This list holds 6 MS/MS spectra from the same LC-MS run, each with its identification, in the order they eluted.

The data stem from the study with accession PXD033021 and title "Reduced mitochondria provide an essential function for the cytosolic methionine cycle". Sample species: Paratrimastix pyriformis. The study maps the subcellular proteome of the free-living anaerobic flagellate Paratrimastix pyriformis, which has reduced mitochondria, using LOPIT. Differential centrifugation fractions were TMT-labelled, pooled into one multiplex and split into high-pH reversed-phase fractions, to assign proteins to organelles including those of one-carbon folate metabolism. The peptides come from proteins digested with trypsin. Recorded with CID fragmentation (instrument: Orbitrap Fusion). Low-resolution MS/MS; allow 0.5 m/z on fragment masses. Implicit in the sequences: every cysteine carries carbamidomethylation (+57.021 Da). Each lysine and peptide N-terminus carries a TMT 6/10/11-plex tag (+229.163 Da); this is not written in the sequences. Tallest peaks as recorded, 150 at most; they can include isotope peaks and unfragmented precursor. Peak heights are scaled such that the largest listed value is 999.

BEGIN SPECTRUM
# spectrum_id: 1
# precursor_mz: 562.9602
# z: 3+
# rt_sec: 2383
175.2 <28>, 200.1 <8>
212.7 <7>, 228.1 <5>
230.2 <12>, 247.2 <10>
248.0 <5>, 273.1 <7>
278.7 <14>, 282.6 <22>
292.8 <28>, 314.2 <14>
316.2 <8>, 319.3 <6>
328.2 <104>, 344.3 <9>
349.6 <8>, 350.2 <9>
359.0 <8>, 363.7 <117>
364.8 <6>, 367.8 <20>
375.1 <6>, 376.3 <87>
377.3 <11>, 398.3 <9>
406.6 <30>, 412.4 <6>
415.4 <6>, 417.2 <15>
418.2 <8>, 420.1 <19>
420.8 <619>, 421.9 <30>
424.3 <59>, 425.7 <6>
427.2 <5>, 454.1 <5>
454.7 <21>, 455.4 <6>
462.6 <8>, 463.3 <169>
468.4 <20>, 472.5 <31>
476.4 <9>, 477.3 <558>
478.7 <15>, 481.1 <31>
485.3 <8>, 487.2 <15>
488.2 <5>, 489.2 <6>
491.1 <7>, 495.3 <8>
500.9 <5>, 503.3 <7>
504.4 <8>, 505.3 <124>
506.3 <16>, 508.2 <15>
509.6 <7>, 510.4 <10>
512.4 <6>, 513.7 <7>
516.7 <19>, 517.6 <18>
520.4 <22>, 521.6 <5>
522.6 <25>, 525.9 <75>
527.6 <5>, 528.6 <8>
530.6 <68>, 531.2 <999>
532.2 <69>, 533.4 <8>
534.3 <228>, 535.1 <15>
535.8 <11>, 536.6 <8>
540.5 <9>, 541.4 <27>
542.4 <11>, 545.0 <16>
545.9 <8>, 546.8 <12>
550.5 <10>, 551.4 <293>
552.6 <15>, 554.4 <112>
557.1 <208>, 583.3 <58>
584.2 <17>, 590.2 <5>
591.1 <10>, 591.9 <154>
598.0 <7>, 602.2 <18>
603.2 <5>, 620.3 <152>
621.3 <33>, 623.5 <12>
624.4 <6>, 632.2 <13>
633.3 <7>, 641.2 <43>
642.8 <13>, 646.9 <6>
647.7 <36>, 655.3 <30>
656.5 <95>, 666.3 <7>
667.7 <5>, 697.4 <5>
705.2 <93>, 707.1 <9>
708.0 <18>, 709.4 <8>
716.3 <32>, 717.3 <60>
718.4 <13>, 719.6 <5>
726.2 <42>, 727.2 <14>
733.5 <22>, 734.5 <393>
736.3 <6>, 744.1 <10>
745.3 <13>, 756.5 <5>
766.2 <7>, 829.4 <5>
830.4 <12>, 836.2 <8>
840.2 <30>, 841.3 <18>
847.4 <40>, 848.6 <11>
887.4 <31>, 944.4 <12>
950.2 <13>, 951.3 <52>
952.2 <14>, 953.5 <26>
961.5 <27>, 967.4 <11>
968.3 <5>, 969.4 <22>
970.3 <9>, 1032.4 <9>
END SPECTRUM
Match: GHCAANINDEK (confidence 0.99)
Interpreted peaks:
292.8 → b(3)^2+
328.2 → b(4)^2+
363.7 → b(5)^2+
367.8 → y(4)^2+
376.3 → y(1)
377.3 → y(1) M+1
420.8 → b(6)^2+
477.3 → b(7)^2+
505.3 → y(2)
506.3 → y(2) M+1
534.3 → b(8)^2+
557.1 → parent-H2O^3+
591.9 → b(9)^2+
620.3 → y(3)
621.3 → y(3) M+1
655.3 → b(4)
656.5 → b(10)^2+
734.5 → y(4)
847.4 → y(5)
848.6 → y(5) M+1
953.5 → b(7)
961.5 → y(6)

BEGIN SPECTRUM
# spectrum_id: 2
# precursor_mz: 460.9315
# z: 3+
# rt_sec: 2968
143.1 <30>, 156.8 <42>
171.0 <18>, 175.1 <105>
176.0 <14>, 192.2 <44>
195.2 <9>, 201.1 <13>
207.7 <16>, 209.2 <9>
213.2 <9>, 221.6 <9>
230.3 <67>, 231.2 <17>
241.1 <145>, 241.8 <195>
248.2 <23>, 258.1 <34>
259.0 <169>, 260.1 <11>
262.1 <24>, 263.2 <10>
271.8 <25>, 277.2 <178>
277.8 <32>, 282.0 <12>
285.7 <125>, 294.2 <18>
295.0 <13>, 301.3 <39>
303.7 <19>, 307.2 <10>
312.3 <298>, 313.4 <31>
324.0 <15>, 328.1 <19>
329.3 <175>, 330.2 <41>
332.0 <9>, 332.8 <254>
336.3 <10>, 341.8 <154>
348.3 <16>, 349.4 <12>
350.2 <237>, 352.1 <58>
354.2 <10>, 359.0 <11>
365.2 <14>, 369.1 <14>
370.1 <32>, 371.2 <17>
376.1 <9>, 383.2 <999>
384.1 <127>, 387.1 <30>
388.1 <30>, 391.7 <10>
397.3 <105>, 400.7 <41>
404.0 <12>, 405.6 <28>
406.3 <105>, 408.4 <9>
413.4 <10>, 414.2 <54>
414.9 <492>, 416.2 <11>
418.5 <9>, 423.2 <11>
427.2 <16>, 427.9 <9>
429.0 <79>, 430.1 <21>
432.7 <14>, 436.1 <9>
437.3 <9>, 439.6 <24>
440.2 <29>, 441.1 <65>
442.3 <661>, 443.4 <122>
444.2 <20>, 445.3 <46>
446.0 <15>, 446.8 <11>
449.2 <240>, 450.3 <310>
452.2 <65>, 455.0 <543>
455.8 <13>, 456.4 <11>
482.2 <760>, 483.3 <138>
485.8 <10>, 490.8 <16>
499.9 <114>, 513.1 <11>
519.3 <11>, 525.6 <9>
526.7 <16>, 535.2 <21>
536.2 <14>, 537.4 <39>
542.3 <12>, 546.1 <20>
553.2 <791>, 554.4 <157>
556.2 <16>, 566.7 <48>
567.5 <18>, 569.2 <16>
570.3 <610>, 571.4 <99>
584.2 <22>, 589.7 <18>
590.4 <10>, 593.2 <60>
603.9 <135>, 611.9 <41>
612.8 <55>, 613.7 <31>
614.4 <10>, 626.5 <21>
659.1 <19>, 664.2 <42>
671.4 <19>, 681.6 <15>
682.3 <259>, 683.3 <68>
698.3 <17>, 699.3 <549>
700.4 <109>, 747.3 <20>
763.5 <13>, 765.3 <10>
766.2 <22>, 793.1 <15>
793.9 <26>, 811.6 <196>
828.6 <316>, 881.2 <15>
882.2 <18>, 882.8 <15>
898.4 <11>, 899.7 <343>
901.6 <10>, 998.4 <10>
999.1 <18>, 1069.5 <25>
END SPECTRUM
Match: VIQEEAVAHR (confidence 0.99)
Interpreted peaks:
175.1 → y(1)
241.8 → y(4)^2+
277.2 → y(5)^2+
285.7 → b(3)^2+
301.3 → a(1)
312.3 → y(2)
329.3 → b(1)
332.8 → y(6)-H2O^2+
341.8 → y(6)^2+
350.2 → b(4)^2+
383.2 → y(3)
384.1 → y(3) M+1
397.3 → y(7)-H2O^2+
406.3 → y(7)^2+
414.2 → a(2)
414.9 → b(5)^2+
442.3 → b(2)
443.4 → b(2) M+1
450.3 → b(6)^2+
455.0 → parent-H2O^3+
482.2 → y(4)
483.3 → y(4) M+1
499.9 → b(7)^2+
553.2 → y(5)
554.4 → y(5) M+1
570.3 → b(3)
571.4 → b(3) M+1
603.9 → b(9)^2+
682.3 → y(6)
683.3 → y(6) M+1
699.3 → b(4)
700.4 → b(4) M+1
811.6 → y(7)
828.6 → b(5)
899.7 → b(6)
1069.5 → b(8)

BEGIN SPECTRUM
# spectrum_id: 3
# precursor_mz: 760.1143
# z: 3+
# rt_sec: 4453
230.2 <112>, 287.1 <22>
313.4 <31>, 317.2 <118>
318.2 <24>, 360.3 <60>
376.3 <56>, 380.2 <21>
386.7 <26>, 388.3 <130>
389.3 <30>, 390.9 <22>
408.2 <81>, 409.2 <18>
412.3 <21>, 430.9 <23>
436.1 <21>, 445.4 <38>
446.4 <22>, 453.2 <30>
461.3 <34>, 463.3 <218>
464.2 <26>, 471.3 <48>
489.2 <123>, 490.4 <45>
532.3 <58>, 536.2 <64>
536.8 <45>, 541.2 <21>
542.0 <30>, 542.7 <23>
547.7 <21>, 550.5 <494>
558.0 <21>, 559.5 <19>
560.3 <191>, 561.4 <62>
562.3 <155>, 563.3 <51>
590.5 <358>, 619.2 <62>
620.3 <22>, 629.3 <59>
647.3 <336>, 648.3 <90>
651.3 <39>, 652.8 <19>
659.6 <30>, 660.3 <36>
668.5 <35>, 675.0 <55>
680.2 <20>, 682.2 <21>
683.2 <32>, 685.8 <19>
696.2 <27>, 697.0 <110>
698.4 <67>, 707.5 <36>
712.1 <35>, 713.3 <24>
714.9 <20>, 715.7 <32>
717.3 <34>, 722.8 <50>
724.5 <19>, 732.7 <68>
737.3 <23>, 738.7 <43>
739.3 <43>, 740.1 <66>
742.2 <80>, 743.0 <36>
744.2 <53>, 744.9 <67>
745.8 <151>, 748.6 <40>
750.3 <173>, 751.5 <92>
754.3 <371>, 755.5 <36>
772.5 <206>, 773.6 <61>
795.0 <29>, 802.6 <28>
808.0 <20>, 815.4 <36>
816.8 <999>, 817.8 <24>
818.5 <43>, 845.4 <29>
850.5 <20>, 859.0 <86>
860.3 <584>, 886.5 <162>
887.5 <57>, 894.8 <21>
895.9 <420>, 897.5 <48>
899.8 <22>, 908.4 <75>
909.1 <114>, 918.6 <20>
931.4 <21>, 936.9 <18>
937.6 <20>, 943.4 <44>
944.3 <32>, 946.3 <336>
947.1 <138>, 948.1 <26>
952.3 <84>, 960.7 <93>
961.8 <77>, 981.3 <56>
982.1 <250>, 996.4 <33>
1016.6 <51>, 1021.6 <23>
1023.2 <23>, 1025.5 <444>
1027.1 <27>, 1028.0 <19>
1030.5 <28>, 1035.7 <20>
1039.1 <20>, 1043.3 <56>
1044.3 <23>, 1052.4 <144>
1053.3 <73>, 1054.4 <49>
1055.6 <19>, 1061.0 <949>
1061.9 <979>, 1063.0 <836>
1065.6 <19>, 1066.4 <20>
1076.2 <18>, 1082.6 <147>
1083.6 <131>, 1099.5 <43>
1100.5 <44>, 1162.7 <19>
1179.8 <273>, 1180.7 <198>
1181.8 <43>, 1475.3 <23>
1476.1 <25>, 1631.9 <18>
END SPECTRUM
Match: SATASPAAGRPPVNPIVSK (confidence 0.99)
Interpreted peaks:
317.2 → b(1)
360.3 → a(2)
376.3 → y(1)
388.3 → b(2)
389.3 → b(2) M+1
408.2 → b(7)^2+
461.3 → a(3)
463.3 → y(2)
464.2 → y(2) M+1
489.2 → b(3)
490.4 → b(3) M+1
550.5 → b(10)^2+
560.3 → b(4)
561.4 → b(4) M+1
562.3 → y(3)
563.3 → y(3) M+1
590.5 → y(9)^2+
629.3 → b(5)-H2O
647.3 → b(5) or b(12)^2+
668.5 → y(10)^2+
697.0 → y(11)^2+ or b(13)^2+
772.5 → y(5)
773.6 → y(5) M+1
815.4 → b(7)
816.8 → y(14)^2+
859.0 → b(16)^2+
860.3 → y(15)^2+
886.5 → y(6)
887.5 → y(6) M+1
895.9 → y(16)^2+
946.3 → y(17)^2+
952.3 → b(18)^2+
1082.6 → y(8)
1099.5 → b(10)
1179.8 → y(9)
1180.7 → y(9) M+1
1631.9 → y(14)

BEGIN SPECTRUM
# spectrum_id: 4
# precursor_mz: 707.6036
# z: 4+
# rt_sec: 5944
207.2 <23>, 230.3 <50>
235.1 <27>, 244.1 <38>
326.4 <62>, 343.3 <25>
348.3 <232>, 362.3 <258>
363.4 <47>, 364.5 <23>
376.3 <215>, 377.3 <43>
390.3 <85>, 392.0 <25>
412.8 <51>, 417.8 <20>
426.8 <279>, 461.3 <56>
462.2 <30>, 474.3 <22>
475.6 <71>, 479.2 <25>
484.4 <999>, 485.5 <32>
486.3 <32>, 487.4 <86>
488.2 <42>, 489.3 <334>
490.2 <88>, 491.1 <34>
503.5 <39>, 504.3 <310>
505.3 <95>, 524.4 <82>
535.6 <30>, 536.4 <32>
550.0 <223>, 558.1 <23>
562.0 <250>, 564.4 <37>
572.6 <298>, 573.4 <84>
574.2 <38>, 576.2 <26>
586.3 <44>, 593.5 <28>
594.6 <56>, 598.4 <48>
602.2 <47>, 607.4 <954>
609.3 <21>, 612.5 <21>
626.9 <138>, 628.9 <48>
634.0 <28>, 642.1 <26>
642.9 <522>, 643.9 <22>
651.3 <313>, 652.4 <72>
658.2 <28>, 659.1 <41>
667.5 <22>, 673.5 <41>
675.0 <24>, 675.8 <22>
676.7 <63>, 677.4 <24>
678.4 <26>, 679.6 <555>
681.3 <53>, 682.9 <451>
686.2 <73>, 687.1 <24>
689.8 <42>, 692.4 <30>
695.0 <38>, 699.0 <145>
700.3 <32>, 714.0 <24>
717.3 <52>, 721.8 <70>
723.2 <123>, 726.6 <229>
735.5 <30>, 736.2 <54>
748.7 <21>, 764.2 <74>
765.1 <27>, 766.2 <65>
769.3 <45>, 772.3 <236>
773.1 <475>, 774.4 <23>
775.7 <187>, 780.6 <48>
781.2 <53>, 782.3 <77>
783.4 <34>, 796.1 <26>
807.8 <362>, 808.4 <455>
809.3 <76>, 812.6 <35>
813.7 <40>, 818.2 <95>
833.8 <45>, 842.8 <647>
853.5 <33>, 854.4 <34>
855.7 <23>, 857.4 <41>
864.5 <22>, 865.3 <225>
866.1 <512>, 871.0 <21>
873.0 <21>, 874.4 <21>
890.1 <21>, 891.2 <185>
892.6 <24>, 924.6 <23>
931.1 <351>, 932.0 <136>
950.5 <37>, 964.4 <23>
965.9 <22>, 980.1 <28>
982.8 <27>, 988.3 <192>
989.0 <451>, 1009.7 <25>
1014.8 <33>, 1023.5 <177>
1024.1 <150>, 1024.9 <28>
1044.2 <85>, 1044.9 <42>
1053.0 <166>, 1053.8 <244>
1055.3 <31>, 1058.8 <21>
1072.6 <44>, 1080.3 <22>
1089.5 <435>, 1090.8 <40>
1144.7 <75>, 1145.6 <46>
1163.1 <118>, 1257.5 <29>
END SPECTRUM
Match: CVPHEDMDAWGRPPPAMFQK (confidence 0.99)
Interpreted peaks:
362.3 → a(1) or b(4)^2+
376.3 → y(1)
377.3 → y(1) M+1
390.3 → b(1)
426.8 → b(5)^2+
484.4 → b(6)^2+
487.4 → y(2)-NH3
489.3 → b(2)
490.2 → b(2) M+1
504.3 → y(2)
505.3 → y(2) M+1
524.4 → y(7)^2+
550.0 → b(7)^2+
562.0 → b(12)^3+
586.3 → b(3)
607.4 → b(8)^2+
626.9 → b(14)^3+
642.9 → b(9)^2+
651.3 → y(3)
652.4 → y(3) M+1
679.6 → y(10)^2+
682.9 → b(16)^3+
723.2 → b(4)
772.3 → y(11)^2+
775.7 → b(18)^3+
808.4 → y(12)^2+
818.2 → b(19)^3+
842.8 → b(12)^2+
853.5 → y(5)
865.3 → y(13)^2+
891.2 → b(13)^2+
931.1 → y(14)^2+
950.5 → y(6)
988.3 → b(15)^2+ or y(15)^2+
1023.5 → b(16)^2+
1044.2 → y(16)-H2O^2+
1053.0 → y(16)^2+
1089.5 → b(17)^2+
1144.7 → y(8)
1145.6 → y(8) M+1

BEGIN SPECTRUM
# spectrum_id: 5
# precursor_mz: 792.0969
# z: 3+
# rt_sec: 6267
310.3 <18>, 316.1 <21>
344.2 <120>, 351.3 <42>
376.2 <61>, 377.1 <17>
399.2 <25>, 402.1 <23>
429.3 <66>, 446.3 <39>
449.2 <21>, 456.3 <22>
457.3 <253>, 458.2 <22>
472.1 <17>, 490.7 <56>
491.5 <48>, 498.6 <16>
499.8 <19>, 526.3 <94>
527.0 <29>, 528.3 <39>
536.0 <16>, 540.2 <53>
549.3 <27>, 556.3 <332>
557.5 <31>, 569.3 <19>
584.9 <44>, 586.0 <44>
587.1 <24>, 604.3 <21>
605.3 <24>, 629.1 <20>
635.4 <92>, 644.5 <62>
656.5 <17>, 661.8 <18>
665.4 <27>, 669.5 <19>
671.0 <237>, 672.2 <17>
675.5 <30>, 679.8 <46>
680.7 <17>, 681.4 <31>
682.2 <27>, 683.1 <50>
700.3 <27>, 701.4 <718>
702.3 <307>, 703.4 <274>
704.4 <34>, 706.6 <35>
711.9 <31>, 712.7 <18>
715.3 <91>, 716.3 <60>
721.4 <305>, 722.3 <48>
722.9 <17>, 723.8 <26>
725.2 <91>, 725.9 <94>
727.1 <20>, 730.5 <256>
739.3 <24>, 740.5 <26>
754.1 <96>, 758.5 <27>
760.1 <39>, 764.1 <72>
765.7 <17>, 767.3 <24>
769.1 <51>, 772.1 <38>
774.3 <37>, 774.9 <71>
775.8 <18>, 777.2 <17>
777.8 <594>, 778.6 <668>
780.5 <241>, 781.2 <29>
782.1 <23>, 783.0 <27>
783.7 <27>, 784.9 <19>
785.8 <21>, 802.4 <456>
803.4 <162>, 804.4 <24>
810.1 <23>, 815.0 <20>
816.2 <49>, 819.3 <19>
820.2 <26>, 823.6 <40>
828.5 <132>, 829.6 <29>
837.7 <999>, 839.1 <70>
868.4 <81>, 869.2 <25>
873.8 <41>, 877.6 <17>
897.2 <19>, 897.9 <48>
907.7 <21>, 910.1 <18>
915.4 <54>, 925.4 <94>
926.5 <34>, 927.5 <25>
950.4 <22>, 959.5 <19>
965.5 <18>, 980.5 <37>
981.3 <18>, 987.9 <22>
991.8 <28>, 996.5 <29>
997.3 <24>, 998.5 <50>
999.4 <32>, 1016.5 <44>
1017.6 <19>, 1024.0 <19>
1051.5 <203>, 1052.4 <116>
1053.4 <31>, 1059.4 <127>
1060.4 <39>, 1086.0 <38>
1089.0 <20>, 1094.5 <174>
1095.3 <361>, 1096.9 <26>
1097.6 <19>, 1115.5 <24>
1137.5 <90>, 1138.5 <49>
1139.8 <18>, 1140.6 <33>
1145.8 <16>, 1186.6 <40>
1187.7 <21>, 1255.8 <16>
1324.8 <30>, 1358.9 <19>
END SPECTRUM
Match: EINEPDTSATATLTPIDK (confidence 0.90)
Interpreted peaks:
376.2 → y(1)
377.1 → y(1) M+1
604.3 → y(3)
635.4 → b(10)-H2O^2+
671.0 → b(11)-H2O^2+
701.4 → y(4)
702.3 → y(4) M+1
715.3 → b(4)
721.4 → b(12)-H2O^2+
730.5 → b(12)^2+
777.8 → b(13)-H2O^2+
802.4 → y(5)
803.4 → y(5) M+1
828.5 → b(14)-H2O^2+
837.7 → b(14)^2+
1115.5 → b(8)
1186.6 → b(9)
1187.7 → b(9) M+1

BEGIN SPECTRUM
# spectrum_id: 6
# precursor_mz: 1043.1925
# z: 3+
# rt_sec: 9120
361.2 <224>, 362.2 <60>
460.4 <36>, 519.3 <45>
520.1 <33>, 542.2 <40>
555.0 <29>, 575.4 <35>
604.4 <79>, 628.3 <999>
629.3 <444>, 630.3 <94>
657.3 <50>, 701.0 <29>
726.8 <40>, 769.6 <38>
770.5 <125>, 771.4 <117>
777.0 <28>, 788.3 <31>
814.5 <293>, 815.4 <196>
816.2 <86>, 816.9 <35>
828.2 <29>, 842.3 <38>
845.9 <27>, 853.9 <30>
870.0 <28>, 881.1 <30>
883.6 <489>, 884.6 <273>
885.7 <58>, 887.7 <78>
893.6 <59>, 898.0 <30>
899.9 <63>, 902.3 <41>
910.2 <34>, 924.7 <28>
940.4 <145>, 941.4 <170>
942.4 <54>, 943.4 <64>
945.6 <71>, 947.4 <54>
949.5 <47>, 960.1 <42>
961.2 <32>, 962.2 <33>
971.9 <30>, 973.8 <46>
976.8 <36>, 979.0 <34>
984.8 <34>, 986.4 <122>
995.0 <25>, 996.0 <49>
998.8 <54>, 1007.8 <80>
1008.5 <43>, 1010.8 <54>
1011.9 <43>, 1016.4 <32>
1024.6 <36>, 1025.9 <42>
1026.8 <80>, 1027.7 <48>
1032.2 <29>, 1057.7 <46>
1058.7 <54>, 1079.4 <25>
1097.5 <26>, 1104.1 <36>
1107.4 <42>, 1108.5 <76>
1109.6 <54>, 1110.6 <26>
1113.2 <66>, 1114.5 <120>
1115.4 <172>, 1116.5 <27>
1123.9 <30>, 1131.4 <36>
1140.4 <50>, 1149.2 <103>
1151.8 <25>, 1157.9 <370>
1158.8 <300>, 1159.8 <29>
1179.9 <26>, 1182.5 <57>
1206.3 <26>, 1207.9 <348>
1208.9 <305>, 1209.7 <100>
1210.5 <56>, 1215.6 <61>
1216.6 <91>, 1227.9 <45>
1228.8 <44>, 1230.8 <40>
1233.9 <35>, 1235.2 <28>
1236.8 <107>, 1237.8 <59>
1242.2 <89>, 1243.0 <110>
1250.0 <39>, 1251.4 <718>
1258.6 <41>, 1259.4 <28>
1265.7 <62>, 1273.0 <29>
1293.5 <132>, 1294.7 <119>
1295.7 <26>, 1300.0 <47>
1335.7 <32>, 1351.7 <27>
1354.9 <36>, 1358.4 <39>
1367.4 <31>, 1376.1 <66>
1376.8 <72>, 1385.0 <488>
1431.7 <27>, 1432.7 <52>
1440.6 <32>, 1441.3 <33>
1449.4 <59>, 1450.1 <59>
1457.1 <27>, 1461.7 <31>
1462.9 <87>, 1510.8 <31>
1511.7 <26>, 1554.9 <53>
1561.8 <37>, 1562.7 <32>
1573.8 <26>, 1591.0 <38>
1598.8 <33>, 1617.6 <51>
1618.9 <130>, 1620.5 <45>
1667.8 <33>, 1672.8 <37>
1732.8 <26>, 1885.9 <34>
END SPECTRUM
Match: LQADLLGPAVGSDSLDMTGNEWPAVEGR (confidence 0.99)
Interpreted peaks:
361.2 → y(3)
362.2 → y(3) M+1
628.3 → y(6)
629.3 → y(6) M+1
657.3 → b(4)
770.5 → b(5)
814.5 → y(7)
815.4 → y(7) M+1
883.6 → b(6)
884.6 → b(6) M+1
943.4 → y(8)
1097.5 → y(10)-NH3
1114.5 → y(10)
1157.9 → b(21)^2+
1207.9 → b(10)
1208.9 → b(10) M+1
1215.6 → y(11)
1293.5 → y(25)^2+
1351.7 → b(12)
1461.7 → y(13)